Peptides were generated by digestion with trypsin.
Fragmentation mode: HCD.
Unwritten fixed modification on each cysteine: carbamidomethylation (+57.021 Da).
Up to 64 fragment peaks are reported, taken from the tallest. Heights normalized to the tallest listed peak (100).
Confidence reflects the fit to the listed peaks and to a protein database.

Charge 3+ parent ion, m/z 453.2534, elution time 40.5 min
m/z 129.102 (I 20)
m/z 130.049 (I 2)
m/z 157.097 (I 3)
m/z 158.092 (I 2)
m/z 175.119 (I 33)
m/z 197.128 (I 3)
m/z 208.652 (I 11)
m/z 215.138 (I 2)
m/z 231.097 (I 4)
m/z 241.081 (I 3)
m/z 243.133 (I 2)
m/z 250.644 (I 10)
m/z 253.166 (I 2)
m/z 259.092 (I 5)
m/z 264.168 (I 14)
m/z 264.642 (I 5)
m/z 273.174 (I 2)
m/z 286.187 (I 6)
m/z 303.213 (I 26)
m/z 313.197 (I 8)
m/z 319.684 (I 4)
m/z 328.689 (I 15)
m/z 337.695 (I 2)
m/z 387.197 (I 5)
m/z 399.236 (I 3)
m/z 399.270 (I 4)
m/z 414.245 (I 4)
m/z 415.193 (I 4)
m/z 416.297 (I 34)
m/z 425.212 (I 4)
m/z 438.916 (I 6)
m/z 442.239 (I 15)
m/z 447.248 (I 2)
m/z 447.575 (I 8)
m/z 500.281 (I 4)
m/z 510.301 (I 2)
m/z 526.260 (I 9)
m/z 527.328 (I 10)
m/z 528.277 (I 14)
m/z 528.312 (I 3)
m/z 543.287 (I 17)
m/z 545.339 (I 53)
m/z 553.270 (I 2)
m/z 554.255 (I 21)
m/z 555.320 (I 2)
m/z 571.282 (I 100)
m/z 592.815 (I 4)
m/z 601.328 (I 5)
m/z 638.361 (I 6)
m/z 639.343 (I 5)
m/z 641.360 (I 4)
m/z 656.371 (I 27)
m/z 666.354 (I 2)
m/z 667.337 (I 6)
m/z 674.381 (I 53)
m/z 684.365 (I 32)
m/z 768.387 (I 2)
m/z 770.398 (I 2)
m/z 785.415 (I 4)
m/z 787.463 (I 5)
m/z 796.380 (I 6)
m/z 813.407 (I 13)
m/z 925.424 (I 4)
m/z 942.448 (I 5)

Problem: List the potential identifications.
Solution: [+43.0058]-LREEIEELKR (99%)

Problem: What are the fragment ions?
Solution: y1 +R 175.119; y2 +K 303.213; y3 +L 416.297; y3^2 208.652; y4 +E 545.339; y4^2 273.174; y5 +E 674.381; y5^2 337.695; y6 +I 787.463; y9^2 +REE 601.328; b1 +[+43.0058]-L 157.097; b2 +R 313.197; b3 +E 442.239; b4 +E 571.282; b5 +I 684.365; b6 +E 813.407; b7 +E 942.448; y1-17 158.092; y2-17 286.187; y3-17 399.270; y4-18 527.328; y4-17 528.312; y4-18^2 264.168; y5-18 656.371; y5-18^2 328.689; y9-17^2 592.815; b3-17 425.212; b4-18 553.270; b4-17 554.255; b5-18 666.354; b5-17 667.337; b6-17 796.380; b7-17 925.424; a1 129.102; a3 414.245; a4 543.287; a6 785.415; prec-18^3 447.248; prec-17^3 447.575; internal EI-28 215.138; internal EE-28 231.097; internal EE-18 241.081; internal EI 243.133; internal EE 259.092; internal REE 415.193; internal REEI 528.277

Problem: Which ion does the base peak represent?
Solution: m/z 571.282, ion b4, the first 4 residues (LREE), charge 1+.

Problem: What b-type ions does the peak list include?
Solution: b1, b2, b3, b4, b5, b6 and b7.

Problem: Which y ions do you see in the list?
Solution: y1, y2, y3, y4, y5, y6 and y9.

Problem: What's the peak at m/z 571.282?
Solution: That peak, m/z 571.282, is b4: the first 4 residues (LREE), charge 1+.